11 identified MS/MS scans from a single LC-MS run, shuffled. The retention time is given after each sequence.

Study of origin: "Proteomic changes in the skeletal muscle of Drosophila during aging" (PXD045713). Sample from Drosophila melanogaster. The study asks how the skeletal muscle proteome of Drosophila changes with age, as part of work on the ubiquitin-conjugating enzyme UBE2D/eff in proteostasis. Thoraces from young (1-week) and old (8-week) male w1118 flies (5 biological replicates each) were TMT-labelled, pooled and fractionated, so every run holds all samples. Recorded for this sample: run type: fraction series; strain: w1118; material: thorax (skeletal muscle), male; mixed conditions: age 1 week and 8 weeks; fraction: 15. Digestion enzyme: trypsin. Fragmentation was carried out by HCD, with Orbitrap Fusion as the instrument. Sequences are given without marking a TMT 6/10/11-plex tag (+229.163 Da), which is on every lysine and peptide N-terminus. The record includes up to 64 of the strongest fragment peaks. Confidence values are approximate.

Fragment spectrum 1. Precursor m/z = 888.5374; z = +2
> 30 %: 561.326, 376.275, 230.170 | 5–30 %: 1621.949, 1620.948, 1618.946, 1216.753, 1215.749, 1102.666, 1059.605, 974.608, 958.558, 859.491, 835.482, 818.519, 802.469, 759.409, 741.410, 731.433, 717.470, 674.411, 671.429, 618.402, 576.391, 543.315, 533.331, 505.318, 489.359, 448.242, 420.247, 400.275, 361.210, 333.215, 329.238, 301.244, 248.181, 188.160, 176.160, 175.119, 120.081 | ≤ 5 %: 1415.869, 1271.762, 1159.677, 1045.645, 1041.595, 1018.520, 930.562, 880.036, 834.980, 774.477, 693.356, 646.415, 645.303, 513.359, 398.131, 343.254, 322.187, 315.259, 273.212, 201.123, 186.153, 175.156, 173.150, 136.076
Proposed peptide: MSLLGAGVTVLEK [firm]
Identified fragments: 201.123 is SL internal, 230.170 is intact tag, 333.215 is a1, 361.210 is b1, 376.275 is y1, 420.247 is a2, 448.242 is b2, 505.318 is y2, 533.331 is a3, 543.315 is b3-H2O, 561.326 is b3, 618.402 is y3, 646.415 is a4, 674.411 is b4, 717.470 is y4, 731.433 is b5, 774.477 is a6, 802.469 is b6, 818.519 is y5, 859.491 is b7, 930.562 is a8, 958.558 is b8, 974.608 is y7, 1041.595 is b9-H2O, 1045.645 is y8, 1059.605 is b9, 1102.666 is y9, 1215.749 is y10, 1216.753 is y10 isotope, 1271.762 is b11, 1415.869 is y12
Recorded at 115.8 min

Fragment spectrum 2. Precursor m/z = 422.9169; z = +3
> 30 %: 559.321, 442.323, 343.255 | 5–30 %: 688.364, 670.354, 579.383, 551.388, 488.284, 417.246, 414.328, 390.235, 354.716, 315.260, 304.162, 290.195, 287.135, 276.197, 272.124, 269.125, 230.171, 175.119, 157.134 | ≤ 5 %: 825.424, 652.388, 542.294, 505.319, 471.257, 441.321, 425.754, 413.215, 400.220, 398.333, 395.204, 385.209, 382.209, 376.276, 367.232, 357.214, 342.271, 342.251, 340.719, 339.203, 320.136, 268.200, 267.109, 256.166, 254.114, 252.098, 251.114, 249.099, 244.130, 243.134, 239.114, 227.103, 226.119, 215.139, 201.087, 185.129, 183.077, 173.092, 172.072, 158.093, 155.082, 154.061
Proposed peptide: LVHEAAIER [firm]
Identified fragments: 157.134 is AI-CO internal, 158.093 is y1-NH3, 173.092 is EA-CO internal, 175.119 is y1, 183.077 is EA-H2O internal, 185.129 is AI internal, 201.087 is EA internal, 215.139 is IE-CO internal, 230.171 is intact tag, 239.114 is HE-CO internal, 243.134 is IE internal, 249.099 is HE-H2O internal, 254.114 is EAA-H2O internal, 256.166 is AAI internal, 267.109 is HE internal, 272.124 is EAA internal, 287.135 is y2-NH3, 290.195 is b3(2+), 304.162 is y2, 315.260 is a1, 343.255 is b1, 354.716 is b4(2+), 385.209 is EAAI internal, 390.235 is b5(2+), 400.220 is y3-NH3, 413.215 is y7(2+), 414.328 is a2, 417.246 is y3, 425.754 is b6(2+), 442.323 is b2, 471.257 is y4-NH3, 488.284 is y4, 542.294 is y5-NH3, 551.388 is a3, 559.321 is y5, 579.383 is b3, 670.354 is y6-H2O, 688.364 is y6, 825.424 is y7
Recorded at 32.7 min

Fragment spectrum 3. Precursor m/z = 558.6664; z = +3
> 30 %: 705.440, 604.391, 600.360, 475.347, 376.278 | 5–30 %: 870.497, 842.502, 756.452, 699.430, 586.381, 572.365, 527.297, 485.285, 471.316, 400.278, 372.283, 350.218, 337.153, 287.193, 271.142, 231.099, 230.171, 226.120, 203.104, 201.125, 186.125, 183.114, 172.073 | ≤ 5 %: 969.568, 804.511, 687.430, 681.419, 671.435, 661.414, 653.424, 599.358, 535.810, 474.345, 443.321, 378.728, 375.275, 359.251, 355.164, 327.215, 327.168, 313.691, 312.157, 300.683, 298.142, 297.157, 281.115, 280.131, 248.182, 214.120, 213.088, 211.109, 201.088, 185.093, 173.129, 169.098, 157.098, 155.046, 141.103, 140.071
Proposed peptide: GIAEVGNVTEVK [firm]
Identified fragments: 157.098 is VG internal, 172.073 is GN internal, 173.129 is VT-CO internal, 183.114 is VT-H2O internal, 186.125 is NV-CO internal, 201.088 is AE internal, 201.125 is VT internal, 203.104 is TE-CO internal, 213.088 is TE-H2O internal, 214.120 is NV internal, 230.171 is intact tag, 231.099 is TE internal, 271.142 is VGN internal, 287.193 is b1, 359.251 is y1-NH3, 372.283 is a2, 376.278 is y1, 400.278 is b2, 443.321 is a3, 471.316 is b3, 475.347 is y2, 572.365 is a4, 586.381 is y3-H2O, 600.360 is b4, 604.391 is y3, 671.435 is a5, 681.419 is b5-H2O, 687.430 is y4-H2O, 699.430 is b5, 705.440 is y4, 756.452 is b6, 804.511 is y5, 842.502 is a7, 870.497 is b7, 969.568 is b8
Recorded at 61.4 min

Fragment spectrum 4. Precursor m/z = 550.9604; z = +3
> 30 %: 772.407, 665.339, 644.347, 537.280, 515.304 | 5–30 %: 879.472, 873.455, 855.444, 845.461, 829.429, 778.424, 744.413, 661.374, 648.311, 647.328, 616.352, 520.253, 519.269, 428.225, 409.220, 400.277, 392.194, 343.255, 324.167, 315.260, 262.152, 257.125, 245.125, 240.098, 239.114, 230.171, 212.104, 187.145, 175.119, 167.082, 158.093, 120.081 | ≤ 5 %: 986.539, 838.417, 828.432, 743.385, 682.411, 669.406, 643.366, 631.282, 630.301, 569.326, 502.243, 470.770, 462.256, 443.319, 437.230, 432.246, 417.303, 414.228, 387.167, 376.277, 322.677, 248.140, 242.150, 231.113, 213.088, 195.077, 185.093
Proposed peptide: LGDEQTLQQFSR [firm]
Identified fragments: 120.081 is imm(F), 158.093 is y1-NH3, 175.119 is y1, 230.171 is intact tag, 242.150 is LQ internal, 245.125 is y2-NH3, 257.125 is QQ internal, 262.152 is y2, 315.260 is a1, 324.167 is y5-H2O(2+), 343.255 is b1, 392.194 is y3-NH3, 400.277 is b2, 409.220 is y3, 515.304 is b3, 519.269 is y4-H2O, 520.253 is y4-NH3, 537.280 is y4, 616.352 is a4, 644.347 is b4, 647.328 is y5-H2O, 648.311 is y5-NH3, 665.339 is y5, 744.413 is a5, 772.407 is b5, 778.424 is y6, 845.461 is a6, 855.444 is b6-H2O, 873.455 is b6, 879.472 is y7, 986.539 is b7
Recorded at 55.5 min

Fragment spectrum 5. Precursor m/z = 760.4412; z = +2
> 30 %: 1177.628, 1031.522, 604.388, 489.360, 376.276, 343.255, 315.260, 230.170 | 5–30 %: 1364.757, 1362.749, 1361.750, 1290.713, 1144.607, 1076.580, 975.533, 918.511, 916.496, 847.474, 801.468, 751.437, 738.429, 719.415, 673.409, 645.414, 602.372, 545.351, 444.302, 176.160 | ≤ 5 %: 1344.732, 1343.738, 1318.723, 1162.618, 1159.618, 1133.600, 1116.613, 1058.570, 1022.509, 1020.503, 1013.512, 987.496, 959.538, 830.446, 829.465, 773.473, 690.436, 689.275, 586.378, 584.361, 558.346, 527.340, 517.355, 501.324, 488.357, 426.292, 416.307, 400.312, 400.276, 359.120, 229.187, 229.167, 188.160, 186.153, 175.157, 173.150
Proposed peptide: ITTGAQDDLK [firm]
Identified fragments: 230.170 is intact tag, 315.260 is a1, 343.255 is b1, 359.120 is QDD internal, 376.276 is y1, 416.307 is a2, 426.292 is b2-H2O, 444.302 is b2, 489.360 is y2, 517.355 is a3, 527.340 is b3-H2O, 545.351 is b3, 584.361 is b4-H2O, 586.378 is y3-H2O, 602.372 is b4, 604.388 is y3, 645.414 is a5, 673.409 is b5, 719.415 is y4, 751.437 is parent-H2O(2+), 773.473 is a6, 801.468 is b6, 829.465 is y5-H2O, 830.446 is y5-NH3, 847.474 is y5, 916.496 is b7, 918.511 is y6, 975.533 is y7, 1013.512 is b8-H2O, 1031.522 is b8, 1058.570 is y8-H2O, 1076.580 is y8, 1116.613 is a9, 1144.607 is b9, 1159.618 is y9-H2O, 1177.628 is y9
Recorded at 45.7 min

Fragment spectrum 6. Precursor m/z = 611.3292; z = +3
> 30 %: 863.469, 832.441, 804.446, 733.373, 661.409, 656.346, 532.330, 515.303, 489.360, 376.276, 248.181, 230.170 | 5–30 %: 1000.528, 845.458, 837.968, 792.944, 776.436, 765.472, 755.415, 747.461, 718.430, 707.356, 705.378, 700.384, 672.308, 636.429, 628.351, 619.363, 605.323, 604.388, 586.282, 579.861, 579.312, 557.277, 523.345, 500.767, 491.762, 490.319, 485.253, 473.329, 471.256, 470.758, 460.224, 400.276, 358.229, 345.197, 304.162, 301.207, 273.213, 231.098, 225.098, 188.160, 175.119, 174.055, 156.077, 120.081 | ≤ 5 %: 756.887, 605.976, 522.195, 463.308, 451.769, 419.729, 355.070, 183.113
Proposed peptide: DDPVVTEEVENK [firm]
Identified fragments: 230.170 is intact tag, 345.197 is b1, 376.276 is y1, 460.224 is b2, 490.319 is y2, 557.277 is b3, 605.323 is parent-H2O(3+), 619.363 is y3, 628.351 is a4, 656.346 is b4, 718.430 is y4, 755.415 is b5
Recorded at 48.8 min

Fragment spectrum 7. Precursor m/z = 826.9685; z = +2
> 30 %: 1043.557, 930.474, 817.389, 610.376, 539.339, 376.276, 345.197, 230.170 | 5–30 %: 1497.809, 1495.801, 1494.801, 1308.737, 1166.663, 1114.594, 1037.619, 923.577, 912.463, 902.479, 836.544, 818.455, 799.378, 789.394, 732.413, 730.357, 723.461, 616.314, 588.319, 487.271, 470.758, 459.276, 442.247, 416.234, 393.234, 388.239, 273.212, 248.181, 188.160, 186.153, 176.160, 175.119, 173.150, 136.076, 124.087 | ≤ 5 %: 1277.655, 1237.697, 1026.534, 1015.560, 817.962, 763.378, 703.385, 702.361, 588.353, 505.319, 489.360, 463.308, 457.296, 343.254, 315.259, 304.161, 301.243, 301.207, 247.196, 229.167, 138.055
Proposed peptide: DAAENSLIAYK [firm]
Identified fragments: 136.076 is imm(Y), 230.170 is intact tag, 345.197 is b1, 376.276 is y1, 388.239 is a2, 416.234 is b2, 459.276 is a3, 487.271 is b3, 539.339 is y2, 588.319 is a4, 610.376 is y3, 616.314 is b4, 702.361 is a5, 723.461 is y4, 730.357 is b5, 789.394 is a6, 799.378 is b6-H2O, 817.389 is b6, 817.962 is parent-H2O(2+), 818.455 is parent-NH3(2+), 836.544 is y5, 902.479 is a7, 912.463 is b7-H2O, 923.577 is y6, 930.474 is b7, 1015.560 is a8, 1026.534 is b8-NH3, 1037.619 is y7, 1043.557 is b8, 1114.594 is b9, 1166.663 is y8, 1237.697 is y9, 1277.655 is b10, 1308.737 is y10
Recorded at 60.1 min

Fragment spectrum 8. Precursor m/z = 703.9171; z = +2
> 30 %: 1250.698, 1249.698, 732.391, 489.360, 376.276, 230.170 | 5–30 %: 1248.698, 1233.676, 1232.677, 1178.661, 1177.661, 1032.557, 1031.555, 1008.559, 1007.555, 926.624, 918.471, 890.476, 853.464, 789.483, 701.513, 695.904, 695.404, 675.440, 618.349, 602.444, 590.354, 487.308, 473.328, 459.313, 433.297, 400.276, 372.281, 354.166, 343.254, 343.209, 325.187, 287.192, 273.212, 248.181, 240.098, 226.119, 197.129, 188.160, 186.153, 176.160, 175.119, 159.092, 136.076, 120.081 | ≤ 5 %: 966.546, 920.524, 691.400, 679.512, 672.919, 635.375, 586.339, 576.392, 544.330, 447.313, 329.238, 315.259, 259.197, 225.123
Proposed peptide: GLSMNWIK [firm]
Identified fragments: 159.092 is imm(W), 230.170 is intact tag, 259.197 is a1, 287.192 is b1, 372.281 is a2, 376.276 is y1, 400.276 is b2, 459.313 is a3, 487.308 is b3, 489.360 is y2, 590.354 is a4, 618.349 is b4, 675.440 is y3, 695.404 is parent-NH3(2+), 695.904 is parent-NH3(2+) isotope, 732.391 is b5, 789.483 is y4, 890.476 is a6, 918.471 is b6, 920.524 is y5, 1007.555 is y6, 1008.559 is y6 isotope, 1031.555 is b7, 1032.557 is b7 isotope
Recorded at 89.6 min

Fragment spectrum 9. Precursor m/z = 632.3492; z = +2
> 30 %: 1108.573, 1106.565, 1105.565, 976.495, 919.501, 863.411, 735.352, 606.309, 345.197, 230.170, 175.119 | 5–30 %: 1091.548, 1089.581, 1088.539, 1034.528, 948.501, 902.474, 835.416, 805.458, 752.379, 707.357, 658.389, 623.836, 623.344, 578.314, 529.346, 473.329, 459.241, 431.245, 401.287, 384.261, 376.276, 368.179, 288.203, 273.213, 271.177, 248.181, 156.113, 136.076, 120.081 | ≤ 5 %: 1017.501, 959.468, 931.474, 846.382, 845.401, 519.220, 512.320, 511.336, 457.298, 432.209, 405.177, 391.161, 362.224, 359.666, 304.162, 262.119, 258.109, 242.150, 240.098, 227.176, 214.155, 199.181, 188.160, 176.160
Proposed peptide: DNFEQLLR [firm]
Identified fragments: 120.081 is imm(F), 175.119 is y1, 199.181 is LL-CO internal, 214.155 is QL-CO internal, 227.176 is LL internal, 230.170 is intact tag, 240.098 is EQ-H2O internal, 242.150 is QL internal, 258.109 is EQ internal, 262.119 is NF internal, 271.177 is y2-NH3, 288.203 is y2, 345.197 is b1, 384.261 is y3-NH3, 391.161 is NFE internal, 401.287 is y3, 405.177 is FEQ internal, 431.245 is a2, 459.241 is b2, 511.336 is y4-H2O, 512.320 is y4-NH3, 519.220 is NFEQ internal, 529.346 is y4, 578.314 is a3, 606.309 is b3, 623.344 is parent-H2O(2+), 623.836 is parent-NH3(2+), 658.389 is y5, 707.357 is a4, 735.352 is b4, 805.458 is y6, 835.416 is a5, 845.401 is b5-H2O, 846.382 is b5-NH3, 863.411 is b5, 902.474 is y7-NH3, 919.501 is y7, 948.501 is a6, 959.468 is b6-NH3, 976.495 is b6, 1089.581 is b7
Recorded at 68.4 min

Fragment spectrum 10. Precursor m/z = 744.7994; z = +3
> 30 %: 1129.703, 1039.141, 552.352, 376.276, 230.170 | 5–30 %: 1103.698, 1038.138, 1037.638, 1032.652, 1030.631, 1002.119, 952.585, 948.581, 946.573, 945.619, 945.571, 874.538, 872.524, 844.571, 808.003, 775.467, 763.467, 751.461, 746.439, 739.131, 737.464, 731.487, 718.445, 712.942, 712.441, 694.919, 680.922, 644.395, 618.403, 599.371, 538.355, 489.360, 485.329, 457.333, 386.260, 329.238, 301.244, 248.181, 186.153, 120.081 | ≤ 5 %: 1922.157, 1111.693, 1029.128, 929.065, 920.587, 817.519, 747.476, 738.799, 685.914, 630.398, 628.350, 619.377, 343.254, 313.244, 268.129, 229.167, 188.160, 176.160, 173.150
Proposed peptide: VGVNFKPSTILELK [good]
Identified fragments: 120.081 is imm(F), 230.170 is intact tag, 301.244 is a1, 329.238 is b1, 376.276 is y1, 386.260 is b2, 457.333 is a3, 485.329 is b3, 489.360 is y2, 552.352 is b6(2+), 599.371 is b4, 618.403 is y3, 619.377 is NFK internal, 644.395 is b8(2+), 685.914 is b9-H2O(2+), 694.919 is b9(2+), 718.445 is a5, 731.487 is y4, 738.799 is parent-H2O(3+), 739.131 is parent-NH3(3+), 746.439 is b5, 751.461 is b10(2+), 808.003 is b11(2+), 817.519 is y10(2+), 844.571 is y5, 872.524 is b12(2+), 874.538 is y11(2+), 929.065 is b13(2+), 945.619 is y6, 952.585 is y13(2+), 1032.652 is y7, 1103.698 is b6, 1111.693 is y8-H2O, 1129.703 is y8
Recorded at 107.4 min

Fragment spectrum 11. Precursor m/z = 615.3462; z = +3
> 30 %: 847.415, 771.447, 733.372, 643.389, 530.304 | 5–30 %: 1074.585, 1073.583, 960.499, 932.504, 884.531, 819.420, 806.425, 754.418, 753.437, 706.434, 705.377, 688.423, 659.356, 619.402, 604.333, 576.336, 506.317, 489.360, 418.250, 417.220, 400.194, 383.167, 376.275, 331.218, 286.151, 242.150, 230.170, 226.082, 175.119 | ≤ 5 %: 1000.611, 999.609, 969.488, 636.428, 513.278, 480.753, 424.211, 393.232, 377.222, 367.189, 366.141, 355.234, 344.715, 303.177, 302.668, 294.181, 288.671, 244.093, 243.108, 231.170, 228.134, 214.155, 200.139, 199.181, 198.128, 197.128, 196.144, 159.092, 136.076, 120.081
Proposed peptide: TSWENLLQLLNQR [firm]
Identified fragments: 159.092 is imm(W), 175.119 is y1, 200.139 is NL-CO internal, 214.155 is LQ-CO internal, 226.082 is EN-H2O internal, 228.134 is NL internal, 230.170 is intact tag, 242.150 is LQ internal, 243.108 is NQ internal, 244.093 is EN internal, 286.151 is y2-NH3, 303.177 is y2, 331.218 is b1, 355.234 is LLQ internal, 400.194 is y3-NH3, 417.220 is y3, 418.250 is b2, 513.278 is y4-NH3, 530.304 is y4, 576.336 is a3, 604.333 is b3, 643.389 is y5, 705.377 is y11-NH3(2+), 733.372 is b4, 754.418 is y6-NH3, 771.447 is y6, 819.420 is a5, 847.415 is b5, 884.531 is y7, 932.504 is a6, 960.499 is b6, 1073.583 is b7, 1074.585 is b7 isotope
Recorded at 138.4 min